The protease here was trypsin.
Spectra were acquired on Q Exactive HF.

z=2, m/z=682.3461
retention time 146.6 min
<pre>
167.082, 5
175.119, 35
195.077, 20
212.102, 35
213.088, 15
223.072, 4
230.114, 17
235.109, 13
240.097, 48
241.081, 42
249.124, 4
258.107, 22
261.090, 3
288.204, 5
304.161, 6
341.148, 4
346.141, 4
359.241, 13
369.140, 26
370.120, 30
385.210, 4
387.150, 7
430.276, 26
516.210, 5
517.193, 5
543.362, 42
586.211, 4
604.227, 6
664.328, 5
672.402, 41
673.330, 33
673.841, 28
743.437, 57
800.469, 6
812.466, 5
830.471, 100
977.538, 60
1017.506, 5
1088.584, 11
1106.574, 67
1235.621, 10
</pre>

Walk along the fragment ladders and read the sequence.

The precursor appears at m/z 682.3461 with charge 2+; its neutral mass is 1362.678 Da.

The y ions, taken from the C-terminus, build up from water plus a proton (19.018):
y1 175.119: +156.101 = R
y2 288.204: +113.085 = L/I
y3 359.241: +71.037 = A
y4 430.276: +71.035 = A
y5 543.362: +113.086 = L/I
y6 672.402: +129.040 = E
y7 743.437: +71.035 = A
y8 830.471: +87.034 = S
y9 977.538: +147.067 = F
y10 1106.574: +129.036 = E
y11 1235.621: +129.047 = E
Interval from the last y ion to the full peptide (MH+): 128.06 = Q

We read the b series from the N-terminus, starting from a proton (1.007):
b2 258.107: +257.100 = a gap that may be A + W, or C(+57.02) + P, or E + Q (this step gives no order)
b3 387.150: +129.043 = E

Matched peptide: QEEFSAELAALR. Calculated mass: 1362.678 Da. Note that the steps do not separate L from I.

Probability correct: 99%
Marked peaks: y1 = 175.119, a2 = 230.114, int. FS = 235.109, b2-H2O = 240.097, b2-NH3 = 241.081, b2 = 258.107, y2 = 288.204, y3 = 359.241, b3-H2O = 369.140, b3-NH3 = 370.120, int. AELA = 385.210, b3 = 387.150, y4 = 430.276, b4-H2O = 516.210, b4-NH3 = 517.193, y5 = 543.362, b5-NH3 = 604.227, y6 = 672.402, y7 = 743.437, y8-H2O = 812.466, y8 = 830.471, y9 = 977.538, y10 = 1106.574, y11 = 1235.621